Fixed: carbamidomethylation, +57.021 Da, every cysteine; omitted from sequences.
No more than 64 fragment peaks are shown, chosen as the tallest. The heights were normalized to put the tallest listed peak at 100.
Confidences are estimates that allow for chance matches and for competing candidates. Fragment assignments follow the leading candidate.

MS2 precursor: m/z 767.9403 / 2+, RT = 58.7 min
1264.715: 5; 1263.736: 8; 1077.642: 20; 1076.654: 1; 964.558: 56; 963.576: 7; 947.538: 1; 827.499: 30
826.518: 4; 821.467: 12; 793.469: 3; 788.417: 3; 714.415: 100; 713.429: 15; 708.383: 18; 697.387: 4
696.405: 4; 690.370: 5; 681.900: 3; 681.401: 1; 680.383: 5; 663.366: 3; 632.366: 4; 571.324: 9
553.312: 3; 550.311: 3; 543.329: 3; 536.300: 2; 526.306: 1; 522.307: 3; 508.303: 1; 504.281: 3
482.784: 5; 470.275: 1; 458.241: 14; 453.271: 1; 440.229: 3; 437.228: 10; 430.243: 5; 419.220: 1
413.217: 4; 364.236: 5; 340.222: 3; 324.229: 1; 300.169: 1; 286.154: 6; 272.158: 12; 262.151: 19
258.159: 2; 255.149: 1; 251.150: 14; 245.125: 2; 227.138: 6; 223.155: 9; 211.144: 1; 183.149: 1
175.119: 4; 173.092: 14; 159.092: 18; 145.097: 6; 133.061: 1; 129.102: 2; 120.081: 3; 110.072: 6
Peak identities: y1 +R at 175.119; y2 +S at 262.151; y4 +LQ[Deamidated] at 504.281; y6 +PI at 714.415; y7 +I at 827.499; y8 +H at 964.558; y8²⁺ at 482.784; y9 +L at 1077.642; y10²⁺ +W at 632.366; y11²⁺ +V at 681.900; b2 +TA at 173.092; b3 +V at 272.158; b4 +W at 458.241; b5 +L at 571.324; b6 +H at 708.383; b7 +I at 821.467; y2-NH3 at 245.125; y6-H2O at 696.405; y6-NH3 at 697.387; y8-NH3 at 947.538; b4-H2O at 440.229; b5-H2O at 553.312; b6-H2O at 690.370; a2 at 145.097; a4 at 430.243; a5 at 543.329; a6 at 680.383; a7 at 793.469; int. IP-CO at 183.149; int. IP at 211.144; int. LH-CO at 223.155; int. LH at 251.150; int. VW-CO at 258.159; int. VW at 286.154; int. WL at 300.169; int. IPI at 324.229; int. LHI at 364.236; int. WLH at 437.228; int. PILQ[Deamidated] at 453.271; int. AVWL at 470.275; int. VWLH at 536.300; int. WLHI at 550.311; imm. H at 110.072; imm. W at 159.092
Candidate sequences:
* TAVWLHIPILQ[Deamidated]SR (confidence 0.99)
Molecular formula: C72H115N19O18
Calculated mass: 1533.8667 Da
Mass error: -0.5 ppm
Explained intensity: 86%
Protein: Nucleoside diphosphate-linked moiety X motif 6 (NUDT6, P53370)

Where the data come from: The sample originates from Homo sapiens. Peptides were produced with trypsin as the protease. Spectra were acquired by HCD fragmentation.